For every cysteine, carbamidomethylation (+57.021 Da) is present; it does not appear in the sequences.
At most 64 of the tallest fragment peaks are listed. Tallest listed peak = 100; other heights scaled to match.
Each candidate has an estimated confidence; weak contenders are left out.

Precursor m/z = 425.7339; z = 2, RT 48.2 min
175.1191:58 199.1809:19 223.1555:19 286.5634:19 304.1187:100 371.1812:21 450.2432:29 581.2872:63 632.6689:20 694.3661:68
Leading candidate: GVLMQFR
Estimated probability: 98%
Runners-up: -
Modifications: none
Precursor error: +0.2 ppm
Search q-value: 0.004
From protein: (E3-independent) E2 ubiquitin-conjugating enzyme (UBE2O, F1N3I3)
Position in protein: 1266-1272
Order taken from the database: G1-V2, Q5-F6
Labelled peaks: 175.1191 y1; 450.2432 y3; 581.2872 y4; 694.3661 y5

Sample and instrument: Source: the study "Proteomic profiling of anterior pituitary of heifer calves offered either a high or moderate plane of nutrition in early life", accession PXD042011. Derived from Bos taurus. Recorded for this sample: material: anterior pituitary; time: 21 weeks of age. Proteins were cut into peptides with trypsin. Fragment spectra were generated by HCD and measured on Q Exactive HF.